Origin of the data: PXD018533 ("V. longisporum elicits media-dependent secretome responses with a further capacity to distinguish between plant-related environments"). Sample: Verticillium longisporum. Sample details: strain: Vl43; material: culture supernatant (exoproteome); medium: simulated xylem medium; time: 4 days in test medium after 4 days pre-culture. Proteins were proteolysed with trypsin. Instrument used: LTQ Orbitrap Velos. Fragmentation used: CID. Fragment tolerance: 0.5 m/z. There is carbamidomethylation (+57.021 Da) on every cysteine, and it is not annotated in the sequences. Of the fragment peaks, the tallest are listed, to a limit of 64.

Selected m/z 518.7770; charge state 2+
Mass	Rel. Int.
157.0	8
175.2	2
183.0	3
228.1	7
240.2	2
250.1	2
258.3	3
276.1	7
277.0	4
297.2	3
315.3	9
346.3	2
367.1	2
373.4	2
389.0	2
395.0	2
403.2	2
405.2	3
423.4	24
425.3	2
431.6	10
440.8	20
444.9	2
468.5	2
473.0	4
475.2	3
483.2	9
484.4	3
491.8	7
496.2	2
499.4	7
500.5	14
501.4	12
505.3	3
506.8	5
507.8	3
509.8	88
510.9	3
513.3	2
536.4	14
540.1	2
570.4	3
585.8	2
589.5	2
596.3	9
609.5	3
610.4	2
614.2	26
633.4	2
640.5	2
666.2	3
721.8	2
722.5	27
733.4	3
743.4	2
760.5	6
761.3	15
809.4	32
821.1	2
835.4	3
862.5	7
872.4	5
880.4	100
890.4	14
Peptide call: GVASWLFEK
Conf.: 0.99
PTMs: none
Formula: C50H73N11O13
Mass error: +0.5 ppm
Intensity explained: 74%
Observed mass: 1035.539 Da
Annotated peaks:
880.4 y7
509.8 precursor-H2O++
809.4 y6
722.5 y5
614.2 b6
423.4 y3
440.8 y7++
761.3 b7
890.4 b8
536.4 y4
483.2 b5-H2O
596.3 b6-H2O
315.3 b4
157.0 b2
276.1 y2
228.1 b3
872.4 b8-H2O
733.4 a7
297.2 b4-H2O
743.4 b7-H2O